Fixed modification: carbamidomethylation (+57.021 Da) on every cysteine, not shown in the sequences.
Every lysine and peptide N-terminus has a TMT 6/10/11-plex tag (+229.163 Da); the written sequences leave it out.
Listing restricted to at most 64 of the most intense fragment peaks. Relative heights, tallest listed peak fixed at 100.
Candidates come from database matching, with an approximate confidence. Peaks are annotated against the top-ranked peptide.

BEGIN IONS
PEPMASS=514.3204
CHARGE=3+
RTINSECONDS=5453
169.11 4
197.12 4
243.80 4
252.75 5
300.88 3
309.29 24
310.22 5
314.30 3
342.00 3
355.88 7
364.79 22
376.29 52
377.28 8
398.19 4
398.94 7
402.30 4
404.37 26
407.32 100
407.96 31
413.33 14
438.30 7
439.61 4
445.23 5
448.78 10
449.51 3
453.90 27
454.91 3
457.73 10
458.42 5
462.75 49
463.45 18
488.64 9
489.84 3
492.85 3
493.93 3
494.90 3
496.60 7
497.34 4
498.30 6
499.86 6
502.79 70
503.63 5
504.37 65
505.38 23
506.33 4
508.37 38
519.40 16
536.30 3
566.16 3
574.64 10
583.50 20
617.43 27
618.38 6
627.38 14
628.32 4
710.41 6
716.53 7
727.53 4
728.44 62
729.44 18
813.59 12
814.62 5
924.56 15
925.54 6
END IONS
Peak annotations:
ion	m/z
y3(2+)	309.29
b5(2+)	364.79
y1	376.29
y1 13C	377.28
b2	402.30
b6-18(2+)	404.37
y5(2+)	407.32
b6(2+)	413.33
y6-18(2+)	448.78
b7-18(2+)	453.90
y6(2+)	457.73
b7(2+)	462.75
y2	504.37
y2 13C	505.38
p-18(3+)	508.37
b8(2+)	519.40
b9-18(2+)	574.64
b9(2+)	583.50
y3	617.43
y3 13C	618.38
b4	627.38
b4 13C	628.32
b5-18	710.41
y4	716.53
b5	728.44
b5 13C	729.44
y5	813.59
y5 13C	814.62
b7	924.56
b7 13C	925.54
Interpretation: TAPQTPVLQK, very high, 99%
Mods: only the fixed ones
Formula: C64[13C]8H123N15[15N]2O19
Monoisotopic mass: 1539.9390 Da
Precursor error: +0.2 ppm
Matched intensity: 73%
Cleavages seen: 7 of 9
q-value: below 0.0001
Order not shown by the fragments: T1-A2, P3-Q4

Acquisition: Species: Homo sapiens. Proteolysis was carried out with trypsin. Instrument = Orbitrap Fusion; fragmentation = CID. Fragments were measured at unit resolution, so match them within 0.5 m/z.